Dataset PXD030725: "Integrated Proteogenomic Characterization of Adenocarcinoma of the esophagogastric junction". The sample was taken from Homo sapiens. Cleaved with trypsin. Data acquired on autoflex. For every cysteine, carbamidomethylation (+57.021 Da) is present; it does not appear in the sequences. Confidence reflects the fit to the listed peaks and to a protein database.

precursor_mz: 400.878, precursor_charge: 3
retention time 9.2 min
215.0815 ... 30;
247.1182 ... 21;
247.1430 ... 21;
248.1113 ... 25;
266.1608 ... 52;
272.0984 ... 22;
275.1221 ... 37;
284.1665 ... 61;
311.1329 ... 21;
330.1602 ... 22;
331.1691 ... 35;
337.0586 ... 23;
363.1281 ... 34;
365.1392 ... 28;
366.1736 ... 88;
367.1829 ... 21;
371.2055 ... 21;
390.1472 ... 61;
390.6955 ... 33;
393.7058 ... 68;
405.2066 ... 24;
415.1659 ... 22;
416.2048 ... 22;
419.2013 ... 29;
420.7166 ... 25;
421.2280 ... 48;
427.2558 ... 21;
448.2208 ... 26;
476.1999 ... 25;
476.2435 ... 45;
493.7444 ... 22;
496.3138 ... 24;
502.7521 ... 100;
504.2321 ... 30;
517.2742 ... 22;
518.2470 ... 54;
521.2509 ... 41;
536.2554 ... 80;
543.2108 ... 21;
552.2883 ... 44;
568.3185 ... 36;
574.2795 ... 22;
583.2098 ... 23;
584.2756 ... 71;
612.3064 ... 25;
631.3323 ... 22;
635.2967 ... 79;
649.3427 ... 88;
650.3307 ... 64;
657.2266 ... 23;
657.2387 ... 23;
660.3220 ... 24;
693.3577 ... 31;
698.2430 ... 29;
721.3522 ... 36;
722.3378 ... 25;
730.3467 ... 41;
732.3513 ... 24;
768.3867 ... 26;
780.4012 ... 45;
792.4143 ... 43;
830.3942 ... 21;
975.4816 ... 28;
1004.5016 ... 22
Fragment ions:
284.1665 y2 +HK
421.2280 y3 +H
536.2554 y4 +D
649.3427 y5 +L
393.7058 y6 2+ +H
1004.5016 y8 +FA
502.7521 y8 2+
552.2883 b5
780.4012 b7 +LD
266.1608 y2-H2O
518.2470 y4-H2O
631.3323 y5-H2O
768.3867 y6-H2O
420.7166 y7-NH3 2+
493.7444 y8-H2O 2+
366.1736 internal HLD
390.1472 internal DHH
Leading candidate: PVFAHLDHHK (near certain, 99%)
Modified residues: none
Molecular formula: C56H81N17O13
Calculated mass: 1199.6200 Da
Share of listed intensity explained: 39%
Cleavages seen: 6 of 9
Protein: Protein EFR3 homolog A (EFR3A, Q14156)
Species: Homo sapiens
Observed mass: 1199.612 Da
Order not fixed by the main ion series: P1-V2, F3-A4, H9-K10